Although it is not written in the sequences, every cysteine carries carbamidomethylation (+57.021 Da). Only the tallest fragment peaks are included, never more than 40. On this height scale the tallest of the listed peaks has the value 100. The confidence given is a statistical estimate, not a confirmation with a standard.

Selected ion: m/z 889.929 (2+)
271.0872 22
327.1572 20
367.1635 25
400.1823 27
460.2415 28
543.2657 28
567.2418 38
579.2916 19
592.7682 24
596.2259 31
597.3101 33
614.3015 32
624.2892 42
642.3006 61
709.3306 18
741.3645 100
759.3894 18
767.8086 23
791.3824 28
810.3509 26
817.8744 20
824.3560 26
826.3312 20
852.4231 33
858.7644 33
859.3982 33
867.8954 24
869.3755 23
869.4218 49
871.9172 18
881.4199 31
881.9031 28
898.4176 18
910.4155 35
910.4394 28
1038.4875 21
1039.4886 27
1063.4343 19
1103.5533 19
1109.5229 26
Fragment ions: b3 = 327.16, y4 = 460.24, y5 = 597.31, b6-H2O = 624.29, b6 = 642.30, b7 = 741.36, b8-NH3 = 852.42, b8 = 869.42, p-NH3++ = 881.42, y8 = 910.44, y9 = 1038.49, y9 iso1 = 1039.49
Likeliest peptide: PTQDSLVQPESHAQNK, probability 75%

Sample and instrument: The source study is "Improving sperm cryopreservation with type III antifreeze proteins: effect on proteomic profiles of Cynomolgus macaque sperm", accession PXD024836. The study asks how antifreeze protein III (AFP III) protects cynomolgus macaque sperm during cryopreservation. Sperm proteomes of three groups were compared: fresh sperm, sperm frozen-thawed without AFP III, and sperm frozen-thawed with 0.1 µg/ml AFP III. Digestion protease: trypsin. These spectra were measured on timsTOF Pro.